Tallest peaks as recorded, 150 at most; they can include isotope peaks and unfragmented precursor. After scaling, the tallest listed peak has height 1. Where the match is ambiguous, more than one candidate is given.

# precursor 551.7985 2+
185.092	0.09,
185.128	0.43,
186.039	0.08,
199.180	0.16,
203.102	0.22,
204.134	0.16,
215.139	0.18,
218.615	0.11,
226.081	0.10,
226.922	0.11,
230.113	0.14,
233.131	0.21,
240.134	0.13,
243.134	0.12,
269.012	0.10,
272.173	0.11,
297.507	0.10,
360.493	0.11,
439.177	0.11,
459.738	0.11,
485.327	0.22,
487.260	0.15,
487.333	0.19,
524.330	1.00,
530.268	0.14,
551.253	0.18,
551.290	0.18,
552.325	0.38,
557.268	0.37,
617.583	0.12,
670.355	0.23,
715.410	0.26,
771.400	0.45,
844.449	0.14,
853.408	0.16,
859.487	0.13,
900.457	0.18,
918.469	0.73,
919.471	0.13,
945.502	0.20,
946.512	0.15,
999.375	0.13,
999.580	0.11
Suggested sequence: AIFTIHEGSK (0.90)
Elemental formula: C50H79N13O15
Error: +0.5 ppm
Backbone bonds with an ion: 4 of 9
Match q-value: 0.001
Protein: Outer membrane protein assembly factor BamA (CT0266, Q8KFQ6)
Species: Chlorobaculum tepidum
Fragment annotation: 918.47 (y8), 771.40 (y7), 185.13 (b2), 557.27 (y5), 670.36 (y6), 900.46 (y8-H2O), 919.47 (y8 isotope), 459.74 (y8++)

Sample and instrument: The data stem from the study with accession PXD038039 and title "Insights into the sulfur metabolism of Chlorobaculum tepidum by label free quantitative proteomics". Taxonomy: Chlorobaculum tepidum TLS. Conditions of this sample: material: whole cell lysate; time: 40 hours post incubation. Digestion protease: trypsin. Fragmentation was done with HCD.